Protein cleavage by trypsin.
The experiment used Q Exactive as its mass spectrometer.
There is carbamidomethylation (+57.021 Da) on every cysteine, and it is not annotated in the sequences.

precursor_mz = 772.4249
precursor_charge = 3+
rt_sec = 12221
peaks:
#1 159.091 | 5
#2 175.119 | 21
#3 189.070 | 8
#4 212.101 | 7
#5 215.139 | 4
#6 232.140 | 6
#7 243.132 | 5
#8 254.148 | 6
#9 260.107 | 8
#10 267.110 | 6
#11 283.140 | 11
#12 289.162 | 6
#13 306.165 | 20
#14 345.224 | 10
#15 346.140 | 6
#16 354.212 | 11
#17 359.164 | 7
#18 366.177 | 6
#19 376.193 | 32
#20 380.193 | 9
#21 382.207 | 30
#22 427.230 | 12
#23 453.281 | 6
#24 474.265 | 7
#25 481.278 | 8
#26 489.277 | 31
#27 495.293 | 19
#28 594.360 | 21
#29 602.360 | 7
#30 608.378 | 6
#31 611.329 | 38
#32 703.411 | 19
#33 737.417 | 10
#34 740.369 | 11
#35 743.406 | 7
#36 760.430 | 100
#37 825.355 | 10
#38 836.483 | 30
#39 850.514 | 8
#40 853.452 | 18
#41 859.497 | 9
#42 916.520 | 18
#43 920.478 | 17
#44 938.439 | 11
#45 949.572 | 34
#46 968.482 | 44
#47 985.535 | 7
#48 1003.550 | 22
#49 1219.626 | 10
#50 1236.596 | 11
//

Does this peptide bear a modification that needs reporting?
None to report.

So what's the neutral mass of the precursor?
The neutral mass is 2314.253 Da, from (m/z − 1.00728) × 3.

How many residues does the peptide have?
22 residues long.

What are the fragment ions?
175.119 is y(1); 289.162 is y(2); 376.193 is y(3); 489.277 is y(4); 602.360 is y(5); 703.411 is y(6); 760.430 is y(7); 859.497 is y(8); 916.520 is y(9); 1003.550 is y(10); 1219.626 is y(12); 382.207 is b(4); 481.278 is b(5); 594.360 is b(6); 836.483 is b(8); 949.572 is b(9); 359.164 is y(3)-NH3; 743.406 is y(7)-NH3; 985.535 is y(10)-H2O; 354.212 is a(4); 453.281 is a(5); 212.101 is int. PN; 215.139 is int. TL; 243.132 is int. LE; 283.140 is int. PNA; 495.293 is int. PNAVL; 608.378 is int. PNAVLL

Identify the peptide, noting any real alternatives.
VPNAVLLEIFTDSGVGTLISNR, 99%
Likely also present: MGAEAVHELLNAIDLEHEIGR (3+), giving 189.070 is b(2); 232.140 is y(2); 260.107 is b(3); 345.224 is y(3); 474.265 is y(4); 611.329 is y(5); 740.369 is y(6); 825.355 is b(8); 853.452 is y(7); 938.439 is b(9); 968.482 is y(8); 1236.596 is b(12)